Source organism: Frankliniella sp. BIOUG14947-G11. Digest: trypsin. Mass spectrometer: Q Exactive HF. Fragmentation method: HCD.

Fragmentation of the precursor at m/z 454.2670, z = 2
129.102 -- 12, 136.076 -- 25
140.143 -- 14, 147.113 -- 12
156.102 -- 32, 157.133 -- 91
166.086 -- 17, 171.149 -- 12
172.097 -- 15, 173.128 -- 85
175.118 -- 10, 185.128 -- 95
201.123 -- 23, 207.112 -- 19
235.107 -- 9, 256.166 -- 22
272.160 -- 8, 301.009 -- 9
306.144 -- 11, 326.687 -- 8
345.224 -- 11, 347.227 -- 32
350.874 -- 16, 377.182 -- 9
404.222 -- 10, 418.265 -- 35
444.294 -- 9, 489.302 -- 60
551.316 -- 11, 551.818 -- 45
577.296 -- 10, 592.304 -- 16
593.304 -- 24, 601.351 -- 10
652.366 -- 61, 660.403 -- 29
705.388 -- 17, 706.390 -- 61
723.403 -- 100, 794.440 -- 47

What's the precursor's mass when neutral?
The m/z less the proton mass (1.00728), all multiplied by 2, is 906.519 Da.

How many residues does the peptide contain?
8 residues in total.

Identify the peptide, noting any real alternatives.
LAAYAAK(+72.02)K, 0.90

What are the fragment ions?
129.102 [y(1)-H2O] | 136.076 [immonium Y] | 147.113 [y(1)] | 157.133 [a(2)] | 185.128 [b(2)] | 207.112 [int(AY-CO)] | 235.107 [int(AY)] | 256.166 [b(3)] | 272.160 [int(AK(+72.02))] | 306.144 [int(AAY)] | 326.687 [y(5) 2+] | 347.227 [y(2)] | 377.182 [int(AAYA)] | 418.265 [y(3)] | 489.302 [y(4)] | 652.366 [y(5)] | 723.403 [y(6)] | 794.440 [y(7)]

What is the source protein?
Probable elongation factor 1-delta isoform X1 (LOC113218097, A0A6J1TMP8, Frankliniella occidentalis), residues 300 to 307; number of other genes with the same peptide: 3.

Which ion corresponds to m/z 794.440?
The signal at m/z 794.440 is annotated y(7): the last 7 residues (AAYAAKK), charge 1+.

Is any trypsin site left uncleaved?
None were missed.